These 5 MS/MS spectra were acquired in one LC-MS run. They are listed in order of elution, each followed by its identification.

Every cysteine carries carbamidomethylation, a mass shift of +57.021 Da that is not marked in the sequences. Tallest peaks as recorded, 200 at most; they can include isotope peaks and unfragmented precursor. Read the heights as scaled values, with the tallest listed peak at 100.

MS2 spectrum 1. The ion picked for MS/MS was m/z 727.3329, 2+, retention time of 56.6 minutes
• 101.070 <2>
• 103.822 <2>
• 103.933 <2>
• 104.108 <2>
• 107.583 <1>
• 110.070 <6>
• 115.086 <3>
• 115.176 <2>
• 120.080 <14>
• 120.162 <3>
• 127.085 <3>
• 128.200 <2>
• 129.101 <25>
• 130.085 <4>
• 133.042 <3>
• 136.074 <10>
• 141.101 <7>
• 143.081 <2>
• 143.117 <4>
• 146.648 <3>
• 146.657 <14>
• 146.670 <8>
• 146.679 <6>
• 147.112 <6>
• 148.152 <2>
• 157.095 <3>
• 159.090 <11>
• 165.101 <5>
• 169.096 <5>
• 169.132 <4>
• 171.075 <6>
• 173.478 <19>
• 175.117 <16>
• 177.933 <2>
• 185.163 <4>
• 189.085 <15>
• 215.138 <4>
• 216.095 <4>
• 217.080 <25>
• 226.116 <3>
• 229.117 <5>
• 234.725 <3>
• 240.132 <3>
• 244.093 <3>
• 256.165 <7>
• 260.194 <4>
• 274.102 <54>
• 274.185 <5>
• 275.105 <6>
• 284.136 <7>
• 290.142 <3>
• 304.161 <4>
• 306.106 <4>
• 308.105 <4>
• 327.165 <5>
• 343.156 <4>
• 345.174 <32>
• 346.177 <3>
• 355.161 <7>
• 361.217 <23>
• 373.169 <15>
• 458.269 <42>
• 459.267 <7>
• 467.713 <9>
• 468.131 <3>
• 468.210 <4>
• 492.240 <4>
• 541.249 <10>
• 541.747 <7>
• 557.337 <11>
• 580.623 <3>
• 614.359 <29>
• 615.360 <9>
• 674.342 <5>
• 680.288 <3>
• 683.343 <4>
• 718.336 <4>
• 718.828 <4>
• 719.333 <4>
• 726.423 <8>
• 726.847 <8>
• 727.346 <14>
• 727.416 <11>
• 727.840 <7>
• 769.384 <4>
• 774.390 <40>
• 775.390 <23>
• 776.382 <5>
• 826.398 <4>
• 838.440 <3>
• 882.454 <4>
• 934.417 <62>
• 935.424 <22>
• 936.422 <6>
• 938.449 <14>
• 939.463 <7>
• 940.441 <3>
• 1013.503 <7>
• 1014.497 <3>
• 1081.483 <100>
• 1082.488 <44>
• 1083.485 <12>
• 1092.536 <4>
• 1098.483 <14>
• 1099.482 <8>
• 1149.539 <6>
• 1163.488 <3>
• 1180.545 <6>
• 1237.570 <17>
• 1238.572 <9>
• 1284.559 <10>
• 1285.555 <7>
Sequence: SEGVFCCGPVSVR (high, 99%)
PTMs: only the fixed ones; Share of listed intensity explained: 61%; Precursor neutral mass: 1452.651 Da; Order not shown by the fragments: S1-E2, P9-V10
Fragment matches:
120.080	immonium F
129.101	internal-GV-CO
133.042	immonium C(cam)
157.095	internal-GV
175.117	y1
189.085	a2
217.080	b2
274.102	b3
274.185	y2
275.105	b3 M+1
304.161	internal-GVF
308.105	internal-FC
345.174	a4
346.177	a4 M+1
355.161	b4-H2O
361.217	y3
373.169	b4
467.713	y8^2
468.131	internal-FCC
468.210	y8^2 M+1
541.249	y9^2
541.747	y9^2 M+1
557.337	y5
614.359	y6
615.360	y6 M+1
774.390	y7
775.390	y7 M+1
934.417	y8
935.424	y8 M+1
936.422	y8 M+2
1081.483	y9
1082.488	y9 M+1
1083.485	y9 M+2
1180.545	y10
1237.570	y11
1238.572	y11 M+1

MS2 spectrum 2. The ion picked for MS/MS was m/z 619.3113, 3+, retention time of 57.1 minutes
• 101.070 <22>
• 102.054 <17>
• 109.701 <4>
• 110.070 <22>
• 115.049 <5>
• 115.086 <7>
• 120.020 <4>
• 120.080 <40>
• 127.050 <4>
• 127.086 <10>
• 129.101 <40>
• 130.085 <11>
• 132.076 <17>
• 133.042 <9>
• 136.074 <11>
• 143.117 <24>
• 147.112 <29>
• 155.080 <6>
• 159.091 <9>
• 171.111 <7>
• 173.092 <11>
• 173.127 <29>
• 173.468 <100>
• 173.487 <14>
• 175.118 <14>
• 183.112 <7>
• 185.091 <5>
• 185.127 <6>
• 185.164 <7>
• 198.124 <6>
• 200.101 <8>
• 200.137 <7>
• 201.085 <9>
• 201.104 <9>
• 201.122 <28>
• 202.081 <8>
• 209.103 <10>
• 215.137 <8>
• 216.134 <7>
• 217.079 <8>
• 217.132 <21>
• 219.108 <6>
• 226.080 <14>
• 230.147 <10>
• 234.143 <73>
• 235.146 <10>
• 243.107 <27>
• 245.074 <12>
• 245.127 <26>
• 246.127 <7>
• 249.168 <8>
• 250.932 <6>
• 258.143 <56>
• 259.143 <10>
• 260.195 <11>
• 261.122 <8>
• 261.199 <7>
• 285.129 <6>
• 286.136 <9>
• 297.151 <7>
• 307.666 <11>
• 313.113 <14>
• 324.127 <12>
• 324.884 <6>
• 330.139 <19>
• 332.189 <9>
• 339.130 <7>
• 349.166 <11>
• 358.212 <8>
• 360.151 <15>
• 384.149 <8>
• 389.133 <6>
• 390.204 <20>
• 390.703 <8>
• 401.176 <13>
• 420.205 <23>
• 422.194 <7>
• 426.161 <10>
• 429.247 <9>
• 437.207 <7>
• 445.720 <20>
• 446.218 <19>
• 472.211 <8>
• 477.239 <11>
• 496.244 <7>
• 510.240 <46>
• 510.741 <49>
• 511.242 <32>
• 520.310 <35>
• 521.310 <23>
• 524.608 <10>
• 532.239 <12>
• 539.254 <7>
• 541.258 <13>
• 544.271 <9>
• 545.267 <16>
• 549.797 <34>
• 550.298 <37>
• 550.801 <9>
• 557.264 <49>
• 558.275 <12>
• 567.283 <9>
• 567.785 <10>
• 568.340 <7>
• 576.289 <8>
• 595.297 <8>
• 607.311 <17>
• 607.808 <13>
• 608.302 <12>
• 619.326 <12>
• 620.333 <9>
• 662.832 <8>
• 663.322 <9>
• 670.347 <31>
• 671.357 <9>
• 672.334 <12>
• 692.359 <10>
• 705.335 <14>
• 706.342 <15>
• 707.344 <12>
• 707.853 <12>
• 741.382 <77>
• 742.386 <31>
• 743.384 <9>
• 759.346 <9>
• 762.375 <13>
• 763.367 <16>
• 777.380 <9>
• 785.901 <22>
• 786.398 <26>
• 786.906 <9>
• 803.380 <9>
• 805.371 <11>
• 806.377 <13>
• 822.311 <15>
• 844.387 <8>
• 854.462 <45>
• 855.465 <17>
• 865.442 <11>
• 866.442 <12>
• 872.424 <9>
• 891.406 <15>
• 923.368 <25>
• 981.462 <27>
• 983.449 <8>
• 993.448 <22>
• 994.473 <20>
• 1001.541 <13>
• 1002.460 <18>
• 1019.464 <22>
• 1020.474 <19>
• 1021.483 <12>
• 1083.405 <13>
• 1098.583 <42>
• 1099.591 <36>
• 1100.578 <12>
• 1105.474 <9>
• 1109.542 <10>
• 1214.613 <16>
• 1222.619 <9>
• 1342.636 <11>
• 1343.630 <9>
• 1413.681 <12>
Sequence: ISNQAEDPFIAIHADSK (high, 99%)
PTMs: none; Share of listed intensity explained: 38%; Precursor neutral mass: 1854.912 Da; Order not shown by the fragments: I1-S2, N3-Q4, A5-E6
Fragment matches:
101.070	immonium Q
102.054	immonium E
110.070	immonium H
120.080	immonium F
129.101	y1-H2O
130.085	y1-NH3
147.112	y1
173.127	a2
183.112	b2-H2O
201.122	b2
216.134	y2-H2O
234.143	y2
235.146	y2 M+1
297.151	b3-H2O
324.127	internal-HAD
330.139	internal-SNQ
349.166	y3
358.212	internal-PFI
360.151	internal-DPF
401.176	internal-SNQA
420.205	y4
429.247	internal-PFIA
496.244	b5-H2O
539.254	y5-H2O
549.797	y10^2
550.298	y10^2 M+1
550.801	y10^2 M+2
557.264	y5
607.311	y11^2
607.808	y11^2 M+1
663.322	y12-NH3^2
670.347	y6
671.357	y6 M+1
741.382	y7
742.386	y7 M+1
743.384	y7 M+2
762.375	y14-H2O^2
803.380	b15-NH3^2
854.462	y8
855.465	y8 M+1
1001.541	y9
1098.583	y10
1099.591	y10 M+1
1413.681	y13

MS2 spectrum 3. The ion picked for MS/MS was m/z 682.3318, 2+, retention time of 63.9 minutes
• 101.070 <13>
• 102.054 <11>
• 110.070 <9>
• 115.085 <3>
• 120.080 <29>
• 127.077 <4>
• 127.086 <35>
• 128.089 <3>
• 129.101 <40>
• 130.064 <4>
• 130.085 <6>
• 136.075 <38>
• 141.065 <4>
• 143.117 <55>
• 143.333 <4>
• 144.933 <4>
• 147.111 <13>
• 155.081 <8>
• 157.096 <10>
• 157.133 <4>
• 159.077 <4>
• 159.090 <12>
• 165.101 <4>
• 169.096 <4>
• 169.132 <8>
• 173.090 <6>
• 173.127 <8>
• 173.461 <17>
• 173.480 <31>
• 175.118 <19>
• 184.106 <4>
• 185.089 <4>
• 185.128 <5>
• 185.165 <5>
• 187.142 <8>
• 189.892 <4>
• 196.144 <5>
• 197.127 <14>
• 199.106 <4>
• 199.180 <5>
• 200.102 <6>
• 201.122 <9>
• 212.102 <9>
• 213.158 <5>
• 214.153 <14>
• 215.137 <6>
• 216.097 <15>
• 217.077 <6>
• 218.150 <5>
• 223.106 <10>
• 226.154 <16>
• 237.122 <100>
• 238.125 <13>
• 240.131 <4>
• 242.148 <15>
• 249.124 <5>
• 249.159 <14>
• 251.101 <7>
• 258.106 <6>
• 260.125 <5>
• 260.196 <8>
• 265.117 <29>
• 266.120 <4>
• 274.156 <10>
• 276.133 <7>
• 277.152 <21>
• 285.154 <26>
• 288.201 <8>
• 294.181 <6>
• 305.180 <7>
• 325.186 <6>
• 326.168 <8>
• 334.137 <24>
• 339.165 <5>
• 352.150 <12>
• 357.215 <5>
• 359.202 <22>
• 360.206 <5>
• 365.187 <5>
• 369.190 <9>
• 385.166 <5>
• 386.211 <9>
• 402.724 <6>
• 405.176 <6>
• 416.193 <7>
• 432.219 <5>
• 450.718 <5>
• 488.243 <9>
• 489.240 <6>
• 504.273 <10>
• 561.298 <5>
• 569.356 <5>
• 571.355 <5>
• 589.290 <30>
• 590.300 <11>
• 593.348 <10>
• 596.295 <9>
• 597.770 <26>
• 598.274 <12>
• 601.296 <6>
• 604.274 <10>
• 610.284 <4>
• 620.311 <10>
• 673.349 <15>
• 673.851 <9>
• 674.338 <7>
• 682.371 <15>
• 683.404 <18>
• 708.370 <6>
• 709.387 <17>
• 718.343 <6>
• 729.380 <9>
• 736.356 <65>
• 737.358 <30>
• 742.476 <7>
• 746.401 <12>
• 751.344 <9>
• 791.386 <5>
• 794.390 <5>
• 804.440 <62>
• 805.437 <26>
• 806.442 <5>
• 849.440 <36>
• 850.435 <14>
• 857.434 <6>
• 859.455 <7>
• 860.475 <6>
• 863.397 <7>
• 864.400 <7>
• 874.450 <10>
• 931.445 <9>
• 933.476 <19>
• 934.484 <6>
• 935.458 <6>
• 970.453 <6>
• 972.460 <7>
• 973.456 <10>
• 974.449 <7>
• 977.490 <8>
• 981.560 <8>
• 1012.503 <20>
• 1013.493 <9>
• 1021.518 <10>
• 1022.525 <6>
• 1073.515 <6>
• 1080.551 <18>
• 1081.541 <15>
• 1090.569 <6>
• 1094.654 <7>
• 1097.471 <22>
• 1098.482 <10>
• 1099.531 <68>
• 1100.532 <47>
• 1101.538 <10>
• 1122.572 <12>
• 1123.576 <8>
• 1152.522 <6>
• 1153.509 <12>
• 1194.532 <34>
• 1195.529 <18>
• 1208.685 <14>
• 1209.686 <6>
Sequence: TYSYLFTEPSR (high, 99%)
PTMs: none; Share of listed intensity explained: 31%; Precursor neutral mass: 1362.649 Da; Order not shown by the fragments: T1-Y2, P9-S10
Fragment matches:
102.054	immonium E
120.080	immonium F
136.075	immonium Y
175.118	y1
237.122	a2
238.125	a2 M+1
265.117	b2
266.120	b2 M+1
334.137	b3-H2O
352.150	b3
359.202	y3
360.206	y3 M+1
488.243	y4
589.290	y5
610.284	b5-H2O
718.343	y6-H2O
736.356	y6
737.358	y6 M+1
849.440	y7
1012.503	y8
1099.531	y9
1100.532	y9 M+1
1101.538	y9 M+2
Probably mixed in: QLTFQEIAQSAK, 2+, precursor 682.36. Ions: y1 147.111, y2 218.150, b2 242.148, y3 305.180, y5 504.273, y7 746.401, y9 1021.518, y10 1122.572

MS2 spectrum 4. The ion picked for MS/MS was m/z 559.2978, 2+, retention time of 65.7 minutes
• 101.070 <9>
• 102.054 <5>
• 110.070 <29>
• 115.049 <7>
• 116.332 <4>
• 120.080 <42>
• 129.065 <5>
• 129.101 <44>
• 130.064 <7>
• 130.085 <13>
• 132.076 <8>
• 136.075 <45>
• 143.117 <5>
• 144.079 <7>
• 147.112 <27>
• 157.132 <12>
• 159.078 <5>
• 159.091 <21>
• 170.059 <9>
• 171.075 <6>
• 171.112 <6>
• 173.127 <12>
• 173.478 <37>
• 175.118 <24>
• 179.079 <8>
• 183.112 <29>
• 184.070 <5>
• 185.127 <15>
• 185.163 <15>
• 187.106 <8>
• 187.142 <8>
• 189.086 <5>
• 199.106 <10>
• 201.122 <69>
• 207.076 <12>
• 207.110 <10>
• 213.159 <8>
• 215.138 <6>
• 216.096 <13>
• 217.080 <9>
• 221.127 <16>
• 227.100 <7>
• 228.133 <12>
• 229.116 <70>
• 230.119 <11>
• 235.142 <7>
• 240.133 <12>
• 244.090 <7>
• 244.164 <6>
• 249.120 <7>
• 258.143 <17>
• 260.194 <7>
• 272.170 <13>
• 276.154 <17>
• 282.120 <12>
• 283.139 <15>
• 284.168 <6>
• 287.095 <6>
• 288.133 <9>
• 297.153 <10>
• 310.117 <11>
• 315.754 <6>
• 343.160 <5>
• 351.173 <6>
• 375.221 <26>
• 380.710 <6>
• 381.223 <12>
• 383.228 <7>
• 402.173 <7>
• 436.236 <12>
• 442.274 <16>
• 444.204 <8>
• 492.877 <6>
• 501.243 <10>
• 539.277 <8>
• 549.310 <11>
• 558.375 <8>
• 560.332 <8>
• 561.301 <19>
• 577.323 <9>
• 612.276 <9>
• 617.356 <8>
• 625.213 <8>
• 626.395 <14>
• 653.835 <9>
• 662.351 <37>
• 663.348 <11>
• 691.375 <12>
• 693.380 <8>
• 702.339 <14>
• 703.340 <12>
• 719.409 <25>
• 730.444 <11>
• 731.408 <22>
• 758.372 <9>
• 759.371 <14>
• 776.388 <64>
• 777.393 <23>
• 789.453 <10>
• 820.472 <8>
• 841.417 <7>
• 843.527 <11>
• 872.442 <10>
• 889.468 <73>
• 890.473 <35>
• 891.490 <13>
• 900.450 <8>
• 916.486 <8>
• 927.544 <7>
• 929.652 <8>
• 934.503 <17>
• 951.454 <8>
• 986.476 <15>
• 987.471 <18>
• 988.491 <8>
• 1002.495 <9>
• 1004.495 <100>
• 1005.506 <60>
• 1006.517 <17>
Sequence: IDINTWVEK (high, 99%)
PTMs: none; Share of listed intensity explained: 47%; Precursor neutral mass: 1116.581 Da; Order not shown by the fragments: none
Fragment matches:
102.054	immonium E
129.101	y1-H2O
130.085	y1-NH3
147.112	y1
159.091	immonium W
201.122	a2
229.116	b2
230.119	b2 M+1
258.143	y2-H2O
276.154	y2
343.160	internal-DIN
375.221	y3
402.173	internal-NTW
436.236	y7-H2O^2
444.204	internal-DINT
501.243	internal-NTWV
539.277	b5-H2O
561.301	y4
662.351	y5
758.372	y6-H2O
759.371	y6-NH3
776.388	y6
777.393	y6 M+1
872.442	y7-NH3
889.468	y7
890.473	y7 M+1
986.476	y8-H2O
987.471	y8-NH3
1004.495	y8
1005.506	y8 M+1
1006.517	y8 M+2

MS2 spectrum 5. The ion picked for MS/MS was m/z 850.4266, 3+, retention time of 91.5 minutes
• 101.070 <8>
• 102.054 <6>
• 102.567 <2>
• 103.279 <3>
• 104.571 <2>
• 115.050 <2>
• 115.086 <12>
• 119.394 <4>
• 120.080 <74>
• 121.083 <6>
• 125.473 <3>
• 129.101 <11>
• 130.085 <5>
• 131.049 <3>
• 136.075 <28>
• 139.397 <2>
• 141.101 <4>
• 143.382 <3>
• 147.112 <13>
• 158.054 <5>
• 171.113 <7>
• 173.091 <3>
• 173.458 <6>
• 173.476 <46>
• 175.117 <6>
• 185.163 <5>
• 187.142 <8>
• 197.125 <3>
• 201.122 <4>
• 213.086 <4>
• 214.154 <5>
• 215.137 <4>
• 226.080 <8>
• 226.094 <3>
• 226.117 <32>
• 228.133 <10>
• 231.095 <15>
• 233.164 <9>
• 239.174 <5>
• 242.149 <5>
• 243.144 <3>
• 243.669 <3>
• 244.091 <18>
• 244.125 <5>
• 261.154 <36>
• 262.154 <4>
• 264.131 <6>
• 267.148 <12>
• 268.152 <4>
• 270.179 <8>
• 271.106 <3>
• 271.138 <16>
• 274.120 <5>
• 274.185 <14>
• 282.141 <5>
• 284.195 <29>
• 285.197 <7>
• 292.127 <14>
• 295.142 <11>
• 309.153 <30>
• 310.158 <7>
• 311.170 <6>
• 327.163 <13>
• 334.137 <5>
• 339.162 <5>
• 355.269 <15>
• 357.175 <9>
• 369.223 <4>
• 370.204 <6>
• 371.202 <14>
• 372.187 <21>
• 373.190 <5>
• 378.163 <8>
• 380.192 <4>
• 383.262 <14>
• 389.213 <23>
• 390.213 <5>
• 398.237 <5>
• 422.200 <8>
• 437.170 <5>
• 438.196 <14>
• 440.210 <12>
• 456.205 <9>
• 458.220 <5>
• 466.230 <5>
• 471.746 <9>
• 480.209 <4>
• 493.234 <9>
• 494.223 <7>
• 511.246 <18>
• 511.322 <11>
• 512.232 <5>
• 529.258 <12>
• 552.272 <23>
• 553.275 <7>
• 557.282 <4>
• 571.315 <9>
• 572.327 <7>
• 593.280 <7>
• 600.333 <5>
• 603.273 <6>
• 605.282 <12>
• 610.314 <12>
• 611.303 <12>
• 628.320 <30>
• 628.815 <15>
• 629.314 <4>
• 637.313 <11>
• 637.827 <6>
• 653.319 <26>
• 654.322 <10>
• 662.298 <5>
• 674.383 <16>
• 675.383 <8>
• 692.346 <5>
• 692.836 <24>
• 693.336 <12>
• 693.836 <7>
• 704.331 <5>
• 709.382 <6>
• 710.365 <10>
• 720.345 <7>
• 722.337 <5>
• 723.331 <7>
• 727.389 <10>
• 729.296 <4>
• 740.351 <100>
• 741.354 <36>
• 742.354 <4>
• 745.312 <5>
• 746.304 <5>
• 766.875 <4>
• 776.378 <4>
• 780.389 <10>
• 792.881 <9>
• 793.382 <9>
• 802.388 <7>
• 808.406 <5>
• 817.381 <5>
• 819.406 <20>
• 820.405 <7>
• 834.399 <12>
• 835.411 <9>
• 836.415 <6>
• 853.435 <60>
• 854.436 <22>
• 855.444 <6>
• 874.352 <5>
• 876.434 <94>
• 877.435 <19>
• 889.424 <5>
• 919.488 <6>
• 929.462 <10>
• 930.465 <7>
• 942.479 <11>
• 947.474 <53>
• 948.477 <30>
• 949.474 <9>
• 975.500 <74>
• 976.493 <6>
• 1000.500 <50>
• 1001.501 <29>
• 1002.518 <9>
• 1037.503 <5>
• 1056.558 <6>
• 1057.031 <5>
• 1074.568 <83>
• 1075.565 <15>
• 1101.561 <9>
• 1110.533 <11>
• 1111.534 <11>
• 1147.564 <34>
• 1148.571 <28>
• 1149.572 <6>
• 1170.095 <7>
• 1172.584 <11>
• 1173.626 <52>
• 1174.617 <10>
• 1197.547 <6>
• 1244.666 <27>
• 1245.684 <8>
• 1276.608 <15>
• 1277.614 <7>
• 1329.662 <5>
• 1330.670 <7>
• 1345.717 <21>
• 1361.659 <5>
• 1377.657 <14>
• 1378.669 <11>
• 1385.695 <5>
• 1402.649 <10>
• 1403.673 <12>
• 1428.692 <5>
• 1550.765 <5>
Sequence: IGLVQYSDAPQTEFFLSTYQNK (high, 99%)
PTMs: none; Share of listed intensity explained: 52%; Precursor neutral mass: 2548.258 Da; Order not shown by the fragments: I1-G2, S7-D8, P10-Q11
Fragment matches:
101.070	immonium Q
102.054	immonium E
120.080	immonium F
121.083	immonium F M+1
129.101	y1-H2O
130.085	y1-NH3
136.075	immonium Y
147.112	y1
171.113	b2
201.122	internal-LS
213.086	internal-TE-H2O
226.117	internal-PQ
228.133	internal-VQ
231.095	internal-TE
243.144	y2-H2O
244.125	y2-NH3
261.154	y2
262.154	y2 M+1
264.131	internal-QY-CO
267.148	internal-FF-CO
268.152	internal-FF-CO M+1
270.179	internal-GLV
284.195	b3
285.197	b3 M+1
292.127	internal-QY
295.142	internal-FF
327.163	y5^2
355.269	a4
371.202	y3-H2O
372.187	y3-NH3
373.190	y3-NH3 M+1
378.163	internal-TEF
383.262	b4
389.213	y3
390.213	y3 M+1
398.237	internal-GLVQ
456.205	internal-PQTE
480.209	internal-STYQ
511.322	b5
552.272	y4
553.275	y4 M+1
603.273	internal-PQTEF
653.319	y5
654.322	y5 M+1
674.383	b6
675.383	b6 M+1
722.337	y6-H2O
723.331	y6-NH3
740.351	y6
741.354	y6 M+1
742.354	y6 M+2
792.881	y13-H2O^2
793.382	y13-H2O^2 M+1
853.435	y7
854.436	y7 M+1
855.444	y7 M+2
876.434	b8
877.435	b8 M+1
929.462	b9-H2O
930.465	b9-H2O M+1
947.474	b9
948.477	b9 M+1
949.474	b9 M+2
1000.500	y8
1001.501	y8 M+1
1147.564	y9
1148.571	y9 M+1
1149.572	y9 M+2
1172.584	b11
1276.608	y10
1277.614	y10 M+1
1377.657	y11
1378.669	y11 M+1

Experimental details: The sample comes from Labeo rohita. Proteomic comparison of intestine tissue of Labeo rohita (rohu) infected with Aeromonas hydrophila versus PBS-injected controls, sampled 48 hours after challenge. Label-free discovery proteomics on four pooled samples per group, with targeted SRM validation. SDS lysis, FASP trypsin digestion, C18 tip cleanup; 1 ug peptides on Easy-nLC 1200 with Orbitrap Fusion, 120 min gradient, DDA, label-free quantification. Sample conditions: material: intestine tissue; treatment: vehicle (PBS injection); time: 48 hours post infection. The proteins were cleaved with trypsin. MS/MS on Orbitrap Fusion, fragmentation by HCD.